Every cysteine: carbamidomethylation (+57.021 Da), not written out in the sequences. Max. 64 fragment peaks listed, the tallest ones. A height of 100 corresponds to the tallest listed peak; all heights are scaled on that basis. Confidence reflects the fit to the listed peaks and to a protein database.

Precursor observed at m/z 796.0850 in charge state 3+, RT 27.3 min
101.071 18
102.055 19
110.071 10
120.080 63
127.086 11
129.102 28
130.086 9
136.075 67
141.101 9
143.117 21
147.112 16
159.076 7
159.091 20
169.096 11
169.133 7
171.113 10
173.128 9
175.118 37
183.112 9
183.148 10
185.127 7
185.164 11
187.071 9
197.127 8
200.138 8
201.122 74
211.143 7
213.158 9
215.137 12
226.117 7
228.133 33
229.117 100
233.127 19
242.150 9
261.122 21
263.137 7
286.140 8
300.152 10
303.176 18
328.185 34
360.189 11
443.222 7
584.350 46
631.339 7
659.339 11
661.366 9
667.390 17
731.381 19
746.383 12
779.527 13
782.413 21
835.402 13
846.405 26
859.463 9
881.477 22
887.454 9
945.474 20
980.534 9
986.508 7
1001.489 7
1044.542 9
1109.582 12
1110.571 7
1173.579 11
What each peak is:
- y1 +R, 175.118
- y2 +Q, 303.176
- y5 +PAI, 584.350
- y6 +M[+15.9949], 731.381
- y7 +D, 846.405
- y8 +V, 945.474
- y9 +V, 1044.542
- y10 +E, 1173.579
- b2 +DL, 229.117
- b3 +V, 328.185
- b9, 1001.489
- y7-CH4SO, 782.413
- y8-CH4SO, 881.477
- y10-CH4SO, 1109.582
- a2, 201.122
- internal PA-CO, 141.101
- internal GL-CO, 143.117
- internal EG-CO, 159.076
- internal PA, 169.096
- internal GL, 171.113
- internal AI, 185.127
- internal LV-CO, 185.164
- internal EG, 187.071
- internal VQ-CO, 200.138
- internal LV, 213.158
- internal QP, 226.117
- internal VQ, 228.133
- internal PY-CO, 233.127
- internal IQ, 242.150
- internal PY, 261.122
- internal YV, 263.137
- internal VEG, 286.140
- internal EGL, 300.152
- internal PYV, 360.189
- internal PYVEGL, 659.339
- imm Q, 101.071
- imm E, 102.055
- imm Y, 136.075
Peptide: DLVQPYVEGLVEVVDM[+15.9949]PAIQR [strong, 90%]
PTMs: oxidation on M16 | Formula: C106H172N26O34S | Calculated mass: 2385.2250 Da | Error: +3.4 ppm | Share of listed intensity explained: 70% | Backbone bonds with an ion: 11 of 20 | Precursor neutral mass: 2385.233 Da | Order not shown by the fragments: D1-L2, Q4-G9, L10-V11, P17-I19

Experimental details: The peptides come from proteins digested with trypsin. Spectra from Q Exactive HF, fragmentation method HCD.